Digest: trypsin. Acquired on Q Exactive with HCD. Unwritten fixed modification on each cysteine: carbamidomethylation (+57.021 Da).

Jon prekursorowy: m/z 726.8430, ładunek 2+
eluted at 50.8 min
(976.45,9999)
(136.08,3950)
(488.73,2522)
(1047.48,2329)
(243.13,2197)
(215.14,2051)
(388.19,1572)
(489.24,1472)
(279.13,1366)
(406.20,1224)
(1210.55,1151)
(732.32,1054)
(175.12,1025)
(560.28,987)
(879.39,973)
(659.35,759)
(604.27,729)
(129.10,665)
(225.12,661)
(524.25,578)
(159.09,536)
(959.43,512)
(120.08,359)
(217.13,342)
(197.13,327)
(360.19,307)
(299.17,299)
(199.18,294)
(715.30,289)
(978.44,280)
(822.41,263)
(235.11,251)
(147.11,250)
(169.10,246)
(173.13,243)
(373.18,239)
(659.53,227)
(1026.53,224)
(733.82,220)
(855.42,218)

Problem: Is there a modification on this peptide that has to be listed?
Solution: No.

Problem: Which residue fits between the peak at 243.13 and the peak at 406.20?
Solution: The spacing of 163.07 matches tyrosine (Y), whose residue mass is 163.06.

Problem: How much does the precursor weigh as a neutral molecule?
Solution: Mass (neutral) 1451.671 Da, computed as (m/z − 1.00728) × 2.

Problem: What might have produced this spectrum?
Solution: {"ELYAPFQDNAER": "99%"}

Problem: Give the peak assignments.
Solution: 175.12 -> y1, 489.24 -> y4, 604.27 -> y5, 732.32 -> y6, 879.39 -> y7, 976.45 -> y8, 488.73 -> y8++, 1047.48 -> y9, 524.25 -> y9++, 1210.55 -> y10, 243.13 -> b2, 406.20 -> b3, 715.30 -> y6-NH3, 959.43 -> y8-NH3, 225.12 -> b2-H2O, 388.19 -> b3-H2O, 215.14 -> a2, 169.10 -> internal AP, 235.11 -> internal YA, 373.18 -> internal PFQ, 120.08 -> immonium F, 136.08 -> immonium Y

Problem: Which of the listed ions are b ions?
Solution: b2 and b3.